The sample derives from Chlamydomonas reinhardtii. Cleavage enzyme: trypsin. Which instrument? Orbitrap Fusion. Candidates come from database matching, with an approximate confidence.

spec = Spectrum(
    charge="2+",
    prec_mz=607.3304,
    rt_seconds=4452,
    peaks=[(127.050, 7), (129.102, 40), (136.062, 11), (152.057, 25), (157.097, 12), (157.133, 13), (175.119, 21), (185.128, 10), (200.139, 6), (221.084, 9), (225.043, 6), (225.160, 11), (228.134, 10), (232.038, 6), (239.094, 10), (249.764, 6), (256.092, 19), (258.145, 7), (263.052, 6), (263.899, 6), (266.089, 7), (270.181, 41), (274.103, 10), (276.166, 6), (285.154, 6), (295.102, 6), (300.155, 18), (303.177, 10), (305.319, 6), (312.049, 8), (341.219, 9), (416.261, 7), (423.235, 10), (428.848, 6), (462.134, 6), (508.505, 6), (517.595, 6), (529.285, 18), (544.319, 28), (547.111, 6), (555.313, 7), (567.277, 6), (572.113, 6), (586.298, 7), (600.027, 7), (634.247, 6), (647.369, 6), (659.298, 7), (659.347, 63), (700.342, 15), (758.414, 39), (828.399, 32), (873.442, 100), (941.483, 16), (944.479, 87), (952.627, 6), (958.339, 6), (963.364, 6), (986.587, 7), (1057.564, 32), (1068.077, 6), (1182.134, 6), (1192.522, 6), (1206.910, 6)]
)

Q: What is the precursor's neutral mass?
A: Neutral mass: 1212.646 Da; formula: (m/z − 1.00728) × 2.

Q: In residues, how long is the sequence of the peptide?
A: The peptide is 11 residues long.

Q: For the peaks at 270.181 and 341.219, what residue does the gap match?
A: Taking the difference yields 71.038, in agreement with alanine (A), residue mass 71.037.

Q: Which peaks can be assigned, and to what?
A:
* 129.102 = a(2)+
* 157.097 = b(2)+
* 157.133 = internal-LA-CO
* 175.119 = y(1)+
* 185.128 = internal-LA
* 270.181 = b(3)+
* 300.155 = internal-LAD
* 303.177 = y(2)+
* 341.219 = b(4)+
* 416.261 = y(3)+
* 529.285 = y(9)++
* 544.319 = y(4)+
* 555.313 = b(6)+
* 659.347 = y(5)+
* 758.414 = y(6)+
* 873.442 = y(7)+
* 944.479 = y(8)+
* 1057.564 = y(9)+

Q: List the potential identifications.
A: {"GVLADVDQLQR": "very strong"}